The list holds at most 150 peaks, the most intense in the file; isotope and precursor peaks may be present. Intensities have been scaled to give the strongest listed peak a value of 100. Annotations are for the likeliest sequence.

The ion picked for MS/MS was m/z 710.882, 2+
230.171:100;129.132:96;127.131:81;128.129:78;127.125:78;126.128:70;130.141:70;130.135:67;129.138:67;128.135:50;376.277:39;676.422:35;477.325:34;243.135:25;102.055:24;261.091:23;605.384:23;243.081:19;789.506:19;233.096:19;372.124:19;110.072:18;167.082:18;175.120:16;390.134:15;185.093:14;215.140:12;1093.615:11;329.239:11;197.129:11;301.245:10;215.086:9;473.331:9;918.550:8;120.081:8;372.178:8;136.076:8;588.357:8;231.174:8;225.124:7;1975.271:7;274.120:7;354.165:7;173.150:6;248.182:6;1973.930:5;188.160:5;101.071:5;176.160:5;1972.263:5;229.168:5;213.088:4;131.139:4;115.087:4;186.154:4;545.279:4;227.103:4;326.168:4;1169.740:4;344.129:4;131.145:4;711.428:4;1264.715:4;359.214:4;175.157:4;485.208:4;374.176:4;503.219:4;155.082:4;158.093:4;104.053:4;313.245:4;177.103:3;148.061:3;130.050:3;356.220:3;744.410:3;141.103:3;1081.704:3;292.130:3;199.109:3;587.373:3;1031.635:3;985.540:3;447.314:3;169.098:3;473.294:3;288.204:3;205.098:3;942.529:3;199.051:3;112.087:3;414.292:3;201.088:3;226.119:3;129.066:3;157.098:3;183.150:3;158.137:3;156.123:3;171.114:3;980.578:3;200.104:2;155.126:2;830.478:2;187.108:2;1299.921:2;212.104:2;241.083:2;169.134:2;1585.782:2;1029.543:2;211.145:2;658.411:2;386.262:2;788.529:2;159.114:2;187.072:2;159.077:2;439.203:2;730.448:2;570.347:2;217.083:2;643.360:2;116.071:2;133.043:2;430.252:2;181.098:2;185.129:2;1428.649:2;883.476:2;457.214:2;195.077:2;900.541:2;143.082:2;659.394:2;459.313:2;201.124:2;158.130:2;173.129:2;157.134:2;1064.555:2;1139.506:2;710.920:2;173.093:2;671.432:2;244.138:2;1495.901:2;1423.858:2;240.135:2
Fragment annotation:
m/z 101.071: Imm-Q
m/z 102.055: a1
m/z 104.053: Imm-M
m/z 126.128: tag reporter
m/z 127.125: tag reporter
m/z 127.131: tag reporter
m/z 128.129: tag reporter
m/z 128.135: tag reporter
m/z 129.132: tag reporter
m/z 129.138: tag reporter
m/z 130.135: tag reporter
m/z 130.141: tag reporter
m/z 131.139: tag reporter
m/z 131.145: tag reporter
m/z 230.171: whole tag
m/z 231.174: whole tag 13C
m/z 233.096: a2
m/z 243.081: b2-18
m/z 261.091: b2
m/z 354.165: int(ELE-18)
m/z 356.220: int(LEL)
m/z 372.124: b3-18
m/z 372.178: int(ELE)
m/z 374.176: int(MEL)
m/z 376.277: y1
m/z 390.134: b3
m/z 459.313: y2-18
m/z 477.325: y2
m/z 485.208: b4-18
m/z 503.219: b4
m/z 587.373: y3-18
m/z 588.357: y3-17
m/z 605.384: y3
m/z 658.411: y4-18
m/z 659.394: y4-17
m/z 676.422: y4
m/z 789.506: y5
m/z 900.541: y6-18
m/z 918.550: y6
m/z 1031.635: y7
ID: EMELELAQTK(tmt)
Probability: 0.99
Modifications: a TMT 6/10/11-plex tag on K10 | Theoretical neutral mass: 1419.7482 Da | Explained intensity: 71% | Bonds covered: 8 of 9 | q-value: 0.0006

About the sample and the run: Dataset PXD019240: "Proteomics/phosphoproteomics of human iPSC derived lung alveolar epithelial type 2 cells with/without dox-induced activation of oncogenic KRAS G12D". The sample derives from Homo sapiens. Recorded for this sample: strain: iPSC line with NKX2-1 GFP and SFTPC tdTomato reporters; material: iPSC-derived alveolar epithelial type 2 cells; genotype: doxycycline-inducible KRAS G12D in AAVS1; extract: whole proteome; tmt mix: doxycycline vs vehicle. Protease for the digest: trypsin. Instrument: Q Exactive HF-X. Where isotope peaks gave a fragment's charge, it was converted to its singly charged m/z.